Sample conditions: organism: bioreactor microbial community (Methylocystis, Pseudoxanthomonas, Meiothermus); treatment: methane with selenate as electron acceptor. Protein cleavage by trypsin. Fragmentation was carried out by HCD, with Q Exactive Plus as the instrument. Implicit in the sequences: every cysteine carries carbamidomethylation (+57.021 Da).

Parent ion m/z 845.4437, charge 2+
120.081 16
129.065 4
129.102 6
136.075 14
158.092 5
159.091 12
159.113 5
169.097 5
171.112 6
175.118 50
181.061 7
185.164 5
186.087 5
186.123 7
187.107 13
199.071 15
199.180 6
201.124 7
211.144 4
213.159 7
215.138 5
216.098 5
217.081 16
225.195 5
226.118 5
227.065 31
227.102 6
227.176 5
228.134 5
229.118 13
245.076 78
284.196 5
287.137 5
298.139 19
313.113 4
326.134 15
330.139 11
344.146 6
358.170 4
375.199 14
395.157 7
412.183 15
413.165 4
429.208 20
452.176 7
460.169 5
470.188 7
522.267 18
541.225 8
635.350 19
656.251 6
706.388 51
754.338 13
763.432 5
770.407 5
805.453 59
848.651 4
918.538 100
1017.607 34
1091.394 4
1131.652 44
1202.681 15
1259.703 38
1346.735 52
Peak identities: 175.118 y1 +R, 375.199 y3 +AE, 522.267 y4 +F, 635.350 y5 +L, 706.388 y6 +A, 805.453 y7 +V, 918.538 y8 +L, 1017.607 y9 +V, 1131.652 y10 +N, 1202.681 y11 +A, 1259.703 y12 +G, 1346.735 y13 +S, 245.076 b2 +ED, 344.146 b3 +V, 158.092 y1-NH3, 287.137 y2-NH3, 358.170 y3-NH3, 227.065 b2-H2O, 326.134 b3-H2O, 413.165 b4-H2O, 470.188 b5-H2O, 541.225 b6-H2O, 656.251 b7-NH3, 754.338 b8-H2O, 217.081 a2, 129.065 internal GA, 159.113 internal VS-CO, 169.097 internal VS-H2O, 171.112 internal VA, 185.164 internal VL-CO, 186.087 internal AN, 187.107 internal VS, 213.159 internal VL, 216.098 internal SGA, 284.196 internal LVA, 330.139 internal SGAN, 120.081 immonium F
First choice: EDVSGANVLVALFAER [very high, 99%]
Molecular formula: C74H120N20O25
Intensity explained: 78%
Bond coverage: 13 of 15
Precursor neutral mass: 1688.873 Da